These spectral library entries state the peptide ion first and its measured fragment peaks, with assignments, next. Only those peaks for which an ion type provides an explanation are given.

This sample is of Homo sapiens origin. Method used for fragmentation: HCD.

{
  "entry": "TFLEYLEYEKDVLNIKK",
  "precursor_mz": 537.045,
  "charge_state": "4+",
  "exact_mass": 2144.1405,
  "peakList": [[215.139, 309, "LE-CO internal"], [221.129, 999, "a2"], [233.165, 111, "FL-CO internal"], [243.134, 283, "LE internal"], [249.124, 275, "b2"], [249.161, 79, "YL-CO internal"], [261.157, 54, "FL internal"], [265.118, 69, "EY-CO internal"], [275.208, 65, "y2"], [277.155, 47, "YL internal"], [293.113, 54, "EY internal"], [406.196, 95, "LEY internal"], [502.331, 85, "y4"], [615.416, 59, "y5"], [625.363, 144, "y10++"], [680.872, 61, "y11-H2O++"], [681.371, 99, "y11-NH3++"], [689.881, 213, "y11++"], [746.421, 141, "y12++"], [827.955, 399, "y13++"], [883.474, 50, "y14-H2O++"], [892.479, 241, "y14++"]]
}
Estimated confidence: very strong, 99%

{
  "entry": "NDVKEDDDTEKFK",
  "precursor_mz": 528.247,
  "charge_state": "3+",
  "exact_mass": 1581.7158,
  "peakList": [[129.103, 999, "y1-H2O"], [130.087, 181, "y1-NH3"], [147.113, 356, "y1"], [202.083, 150, "a2"], [230.078, 959, "b2"], [294.183, 452, "y2"], [329.147, 333, "b3"], [422.279, 172, "y3"], [551.322, 311, "y4"], [652.375, 342, "y5"], [677.332, 158, "y11++"], [767.408, 115, "y6"]]
}
Estimated confidence: very strong, 99%

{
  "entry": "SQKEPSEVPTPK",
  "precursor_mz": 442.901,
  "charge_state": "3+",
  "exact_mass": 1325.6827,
  "peakList": [[102.055, 156, "E immonium"], [129.102, 401, "y1-H2O"], [130.086, 62, "y1-NH3"], [147.113, 157, "y1"], [171.112, 48, "PT-CO internal"], [181.097, 49, "PT-H2O internal"], [199.071, 71, "b2-NH3"], [199.107, 88, "PT internal"], [216.097, 198, "b2"], [221.636, 260, "y4++"], [226.155, 152, "y2-H2O"], [244.165, 999, "y2"], [314.134, 47, "EPS internal"], [345.213, 106, "y3"], [355.197, 255, "KEP internal"], [384.679, 49, "b7-H2O++"], [393.684, 46, "b7++"], [424.255, 425, "y4-H2O"], [455.224, 47, "b4-H2O"], [473.235, 187, "b4"], [541.333, 143, "y5"], [553.260, 52, "b5-NH3"], [556.303, 46, "y10++"], [639.309, 53, "b6-H2O"], [657.320, 44, "b6"], [670.381, 73, "y6"], [768.350, 76, "b7-H2O"], [786.361, 220, "b7"], [854.460, 107, "y8"]]
}
Estimated confidence: very strong, 99%

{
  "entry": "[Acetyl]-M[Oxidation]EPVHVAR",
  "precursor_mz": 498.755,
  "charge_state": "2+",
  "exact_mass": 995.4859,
  "peakList": [[162.060, 44, "a1"], [175.121, 137, "y1"], [190.055, 999, "b1"], [241.647, 52, "y4++"], [246.158, 129, "y2"], [255.100, 117, "b2-CH4SO"], [319.099, 110, "b2"], [339.710, 602, "y6++"], [345.228, 110, "y3"], [395.226, 344, "y7-H2O++"], [404.229, 62, "y7++"], [466.756, 795, "parent-CH4SO++"], [482.288, 247, "y4"], [489.750, 186, "parent-H2O++"], [652.285, 64, "b5"], [678.412, 894, "y6"], [807.454, 486, "y7"]]
}
Estimated confidence: very strong, 99%